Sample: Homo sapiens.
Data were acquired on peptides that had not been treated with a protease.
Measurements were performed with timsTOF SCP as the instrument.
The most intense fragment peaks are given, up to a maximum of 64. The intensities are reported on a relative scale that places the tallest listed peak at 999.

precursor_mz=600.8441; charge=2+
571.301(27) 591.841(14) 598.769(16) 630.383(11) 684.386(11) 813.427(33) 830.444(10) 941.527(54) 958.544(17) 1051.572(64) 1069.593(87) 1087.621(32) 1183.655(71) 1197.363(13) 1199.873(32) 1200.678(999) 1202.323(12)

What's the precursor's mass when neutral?
1199.674 Da, found by subtracting 1.00728 from the m/z and multiplying the difference by 2.

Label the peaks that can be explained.
y5 630.38
b4 571.30
b5 +L 684.39
b6 +E 813.43
b7 +K 941.53
b8 +Q 1069.59
b8-H2O 1051.57
prec-H2O++ 591.84
prec 1200.68

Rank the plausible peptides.
#1 RLWDLEKQI [99%]

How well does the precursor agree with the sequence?
The expected m/z is 600.8404, making the error +6.1 ppm.

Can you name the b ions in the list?
b4, b5, b6, b7 and b8.

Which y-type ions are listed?
y5.

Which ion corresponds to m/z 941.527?
Ion b7 is the peak at m/z 941.527: the first 7 residues (RLWDLEK), charge 1+.